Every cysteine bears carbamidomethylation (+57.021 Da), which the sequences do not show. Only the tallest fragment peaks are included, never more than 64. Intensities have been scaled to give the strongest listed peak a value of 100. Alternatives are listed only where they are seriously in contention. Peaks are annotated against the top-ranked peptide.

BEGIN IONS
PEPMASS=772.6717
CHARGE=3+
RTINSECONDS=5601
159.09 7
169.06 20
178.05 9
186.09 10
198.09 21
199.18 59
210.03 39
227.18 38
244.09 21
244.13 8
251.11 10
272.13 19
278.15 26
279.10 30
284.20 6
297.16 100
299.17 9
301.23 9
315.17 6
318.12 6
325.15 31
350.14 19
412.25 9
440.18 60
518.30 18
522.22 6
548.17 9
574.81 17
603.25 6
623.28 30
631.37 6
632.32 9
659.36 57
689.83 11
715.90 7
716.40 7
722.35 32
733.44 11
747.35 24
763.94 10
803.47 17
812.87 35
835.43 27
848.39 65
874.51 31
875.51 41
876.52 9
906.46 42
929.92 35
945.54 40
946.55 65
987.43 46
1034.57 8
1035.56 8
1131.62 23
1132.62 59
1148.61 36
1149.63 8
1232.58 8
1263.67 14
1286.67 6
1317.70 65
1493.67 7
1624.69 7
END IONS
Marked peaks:
y2 +MK 278.15
y4 +DE 522.22
y5 +T 623.28
y6 +V 722.35
y7 +L 835.43
y8 +A 906.46
y9 +K 1034.57
y10 +N 1148.61
y10++ 574.81
y11++ +N[Deamidated] 632.32
y12++ +D 689.83
y13 +D 1493.67
y13++ 747.35
y14 +M 1624.69
y14++ 812.87
y15++ +A 848.39
y16++ +Y 929.92
y17++ +D 987.43
b3 +EGG 244.09
b2-H2O 169.06
b4-H2O 325.15
b5-H2O 440.18
b6-H2O 603.25
internal GVD 272.13
internal ALV 284.20
internal AMD 318.12
internal DYA 350.14
Call: EGGVDYAMDDN[Deamidated]NKALVTDEMK (prob. 0.95)
PTMs: deamidation on N11; Molecular formula: C95H150N24O39S2; Calculated monoisotopic mass: 2314.9933 Da; Mass error: -0.0 ppm; Cleavages seen: 16 of 20; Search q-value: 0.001; Observed mass: 2314.993 Da; Residues whose order the peaks leave open: E1-G3, D18-E19, M20-K21

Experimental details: Cleavage enzyme: trypsin. The data come from Q Exactive.